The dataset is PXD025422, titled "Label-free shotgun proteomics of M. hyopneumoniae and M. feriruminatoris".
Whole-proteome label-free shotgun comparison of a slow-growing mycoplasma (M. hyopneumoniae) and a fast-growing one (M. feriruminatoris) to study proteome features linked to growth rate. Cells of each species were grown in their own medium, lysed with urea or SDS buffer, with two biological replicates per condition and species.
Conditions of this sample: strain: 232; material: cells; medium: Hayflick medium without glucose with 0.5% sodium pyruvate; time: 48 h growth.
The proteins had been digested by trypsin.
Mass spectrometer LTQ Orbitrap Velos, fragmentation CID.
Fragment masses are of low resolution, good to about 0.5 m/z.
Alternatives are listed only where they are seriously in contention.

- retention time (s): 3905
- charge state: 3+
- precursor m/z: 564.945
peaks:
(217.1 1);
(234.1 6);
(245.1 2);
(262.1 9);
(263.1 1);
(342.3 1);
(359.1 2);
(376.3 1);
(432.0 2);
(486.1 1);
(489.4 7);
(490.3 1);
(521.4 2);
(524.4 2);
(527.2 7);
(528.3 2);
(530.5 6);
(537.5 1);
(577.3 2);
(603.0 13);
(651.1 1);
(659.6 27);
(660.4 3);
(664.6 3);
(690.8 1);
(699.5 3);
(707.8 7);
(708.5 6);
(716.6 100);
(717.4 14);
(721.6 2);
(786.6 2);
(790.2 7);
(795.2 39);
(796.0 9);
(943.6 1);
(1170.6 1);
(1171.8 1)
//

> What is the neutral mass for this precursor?
The calculation (m/z − 1.00728) × 3 returns 1691.813 Da.

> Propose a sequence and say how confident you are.
NFNLNLDRESIDDK 99%

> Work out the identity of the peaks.
432.0 y7++ | 603.0 y10++ +NLD | 659.6 y11++ +L | 790.2 y13++ +FN | 527.2 y13+++ | 699.5 b6-NH3 | 234.1 a2 | 262.1 y2 or b2 | 716.6 y12++ or b12++